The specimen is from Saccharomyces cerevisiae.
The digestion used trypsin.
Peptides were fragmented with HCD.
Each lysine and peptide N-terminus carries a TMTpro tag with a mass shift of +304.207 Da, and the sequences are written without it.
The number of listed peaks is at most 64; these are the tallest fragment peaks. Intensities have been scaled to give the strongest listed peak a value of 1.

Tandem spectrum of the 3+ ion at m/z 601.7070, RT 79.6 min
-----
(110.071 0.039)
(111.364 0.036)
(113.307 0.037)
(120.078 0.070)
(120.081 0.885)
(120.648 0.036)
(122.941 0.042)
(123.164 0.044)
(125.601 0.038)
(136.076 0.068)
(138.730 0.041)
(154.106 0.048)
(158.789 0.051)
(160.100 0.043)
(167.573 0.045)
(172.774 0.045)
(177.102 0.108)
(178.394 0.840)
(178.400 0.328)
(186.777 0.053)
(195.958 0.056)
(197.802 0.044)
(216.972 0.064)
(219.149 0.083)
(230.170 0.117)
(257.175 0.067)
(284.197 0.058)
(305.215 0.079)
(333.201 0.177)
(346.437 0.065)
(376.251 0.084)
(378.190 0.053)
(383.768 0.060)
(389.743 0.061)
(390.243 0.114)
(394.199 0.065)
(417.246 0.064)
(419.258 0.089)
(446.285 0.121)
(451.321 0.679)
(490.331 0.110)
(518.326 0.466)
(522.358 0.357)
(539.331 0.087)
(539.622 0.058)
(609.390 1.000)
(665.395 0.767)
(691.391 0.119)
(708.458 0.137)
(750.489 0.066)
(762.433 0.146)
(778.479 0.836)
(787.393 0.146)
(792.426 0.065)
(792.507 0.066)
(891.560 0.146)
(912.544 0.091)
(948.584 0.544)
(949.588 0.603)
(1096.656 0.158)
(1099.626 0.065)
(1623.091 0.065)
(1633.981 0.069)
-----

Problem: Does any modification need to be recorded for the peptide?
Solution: No modification to report.

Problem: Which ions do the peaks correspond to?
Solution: 451.321 (y1), 522.358 (y2), 609.390 (y3), 708.458 (y4), 912.544 (y6), 419.258 (b1), 518.326 (b2), 665.395 (b3), 778.479 (b4), 891.560 (b5), 948.584 (b6), 490.331 (a2), 750.489 (a4), 284.197 (int(LLG)), 120.081 (immonium F), 305.215 (tag ion), 949.588 (b6 iso1)

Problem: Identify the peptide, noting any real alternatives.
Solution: NVFLLGFVSAK
How sure: high